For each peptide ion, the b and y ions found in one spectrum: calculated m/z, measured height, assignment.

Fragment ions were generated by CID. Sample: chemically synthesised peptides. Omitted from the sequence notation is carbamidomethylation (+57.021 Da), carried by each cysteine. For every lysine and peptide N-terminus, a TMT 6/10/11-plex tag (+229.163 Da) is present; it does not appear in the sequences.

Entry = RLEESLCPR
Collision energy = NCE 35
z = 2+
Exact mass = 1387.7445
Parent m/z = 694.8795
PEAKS
> 272.172 0.12 [y2]
> 273.147 0.01 [y4^2]
> 379.224 0.04 [b4^2]
> 386.271 0.28 [b1]
> 422.740 0.06 [b5^2]
> 432.202 0.08 [y3]
> 479.282 0.07 [b6^2]
> 499.355 0.11 [b2]
> 545.286 0.22 [y4]
> 559.297 0.25 [b7^2]
> 607.824 0.29 [b8^2]
> 628.398 0.53 [b3]
> 632.318 1.00 [y5]
> 757.441 0.58 [b4]
> 761.361 0.58 [y6]
> 844.473 0.06 [b5]
> 890.404 0.15 [y7]
> 957.557 0.17 [b6]
> 1003.488 0.56 [y8]
> 1117.587 0.14 [b7]
> 1214.640 0.15 [b8]

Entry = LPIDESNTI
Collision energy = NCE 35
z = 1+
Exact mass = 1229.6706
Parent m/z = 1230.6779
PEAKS
> 343.254 0.03 [b1]
> 440.307 0.02 [b2]
> 553.391 0.13 [b3]
> 668.418 1.00 [b4]
> 678.294 0.01 [y6]
> 797.461 0.34 [b5]
> 884.493 0.17 [b6]
> 888.431 0.53 [y8]
> 998.536 0.38 [b7]
> 1099.583 0.41 [b8]

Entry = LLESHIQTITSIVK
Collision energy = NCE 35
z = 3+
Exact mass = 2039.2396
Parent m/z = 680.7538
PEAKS
> 343.254 0.03 [b1]
> 376.276 0.42 [y1]
> 405.240 0.28 [b5^2]
> 456.338 0.02 [b2]
> 461.782 0.18 [b6^2]
> 475.344 0.89 [y2]
> 525.811 0.79 [b7^2]
> 559.853 0.02 [y8^2]
> 576.335 0.48 [b8^2]
> 585.381 0.23 [b3]
> 588.428 0.73 [y3]
> 616.395 0.02 [y9^2]
> 632.877 0.51 [b9^2]
> 672.413 0.08 [b4]
> 683.401 0.05 [b10^2]
> 726.917 0.20 [b11^2]
> 728.440 0.11 [y11^2]
> 776.508 1.00 [y5]
> 783.459 0.14 [b12^2]
> 809.472 0.23 [b5]
> 832.993 0.29 [b13^2]
> 889.592 0.17 [y6]
> 922.556 0.25 [b6]
> 990.640 0.17 [y7]
> 1050.615 0.03 [b7]
> 1118.698 0.07 [y8]

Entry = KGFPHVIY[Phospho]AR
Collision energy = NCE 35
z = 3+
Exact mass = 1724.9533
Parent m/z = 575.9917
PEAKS
> 175.119 0.10 [y1]
> 246.156 0.02 [y2]
> 294.218 0.04 [b1^2]
> 322.728 0.15 [b2^2]
> 396.263 0.95 [b3^2]
> 419.702 0.10 [y6^2]
> 444.789 0.11 [b4^2]
> 468.229 0.26 [y7^2]
> 489.186 0.14 [y3]
> 513.318 1.00 [b5^2]
> 541.763 0.07 [y8^2]
> 562.853 0.42 [b6^2]
> 570.273 0.35 [y9^2]
> 587.428 0.04 [b1]
> 602.270 0.43 [y4]
> 619.395 0.25 [b7^2]
> 644.450 0.09 [b2]
> 701.338 0.51 [y5]
> 740.910 0.17 [b8^2]
> 776.428 0.30 [b9^2]
> 791.518 0.27 [b3]
> 838.397 0.15 [y6]
> 888.571 0.01 [b4]
> 935.450 0.45 [y7]
> 1025.630 0.01 [b5]
> 1082.518 0.01 [y8]
> 1139.540 0.03 [y9]

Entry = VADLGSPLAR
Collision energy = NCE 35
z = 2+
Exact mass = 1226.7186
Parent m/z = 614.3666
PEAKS
> 175.119 0.02 [y1]
> 300.677 0.01 [y6^2]
> 329.239 0.13 [b1]
> 400.276 0.09 [b2]
> 456.293 0.06 [y4]
> 515.303 1.00 [b3]
> 543.325 0.03 [y5]
> 600.346 0.10 [y6]
> 628.387 0.05 [b4]
> 685.408 0.05 [b5]
> 713.430 0.93 [y7]
> 772.440 0.18 [b6]
> 828.457 0.09 [y8]
> 899.495 0.23 [y9]
> 982.577 0.08 [b8]
> 1053.614 0.11 [b9]

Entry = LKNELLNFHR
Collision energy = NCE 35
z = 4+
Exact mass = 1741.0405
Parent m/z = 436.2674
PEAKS
> 175.119 0.03 [y1]
> 230.127 0.03 [y3^2]
> 287.148 0.05 [y4^2]
> 312.178 0.08 [y2]
> 343.254 0.06 [b1]
> 350.760 0.04 [b2^2]
> 400.232 0.05 [y6^2]
> 407.781 0.10 [b3^2]
> 459.246 0.12 [y3]
> 472.302 0.58 [b4^2]
> 523.317 0.04 [b9^3]
> 528.845 1.00 [b5^2]
> 573.289 0.35 [y4]
> 585.387 0.26 [b6^2]
> 642.408 0.14 [b7^2]
> 686.373 0.09 [y5]
> 715.942 0.02 [b8^2]